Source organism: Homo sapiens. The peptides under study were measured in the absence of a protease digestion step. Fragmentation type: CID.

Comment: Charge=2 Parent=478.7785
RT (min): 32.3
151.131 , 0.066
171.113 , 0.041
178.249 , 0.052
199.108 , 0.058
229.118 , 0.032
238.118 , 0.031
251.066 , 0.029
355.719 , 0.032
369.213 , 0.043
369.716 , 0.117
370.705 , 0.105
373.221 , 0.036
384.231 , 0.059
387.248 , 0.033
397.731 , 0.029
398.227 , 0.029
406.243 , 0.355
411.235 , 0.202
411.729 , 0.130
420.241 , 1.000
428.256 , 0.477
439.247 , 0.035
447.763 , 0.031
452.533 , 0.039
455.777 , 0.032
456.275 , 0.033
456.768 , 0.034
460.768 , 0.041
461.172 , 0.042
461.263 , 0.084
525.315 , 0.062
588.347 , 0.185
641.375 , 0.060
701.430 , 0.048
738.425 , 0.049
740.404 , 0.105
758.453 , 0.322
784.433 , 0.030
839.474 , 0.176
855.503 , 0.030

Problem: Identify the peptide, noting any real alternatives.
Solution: {"TPGIRTNVV": "firm"}

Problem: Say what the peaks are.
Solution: 420.241 is b8²⁺; 428.256 is y8²⁺; 758.453 is y7; 411.235 is b8-H2O²⁺; 588.347 is y5; 839.474 is b8; 411.729 is b8-NH3²⁺; 370.705 is b7²⁺; 740.404 is b7; 525.315 is b5; 199.108 is b2; 701.430 is y6; 369.213 is b4; 171.113 is a2; 238.118 is b3-H2O; 855.503 is y8

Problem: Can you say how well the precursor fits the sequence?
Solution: The calculated m/z comes out at 478.7798, for an error of -2.7 ppm.

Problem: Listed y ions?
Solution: y5, y6, y7 and y8.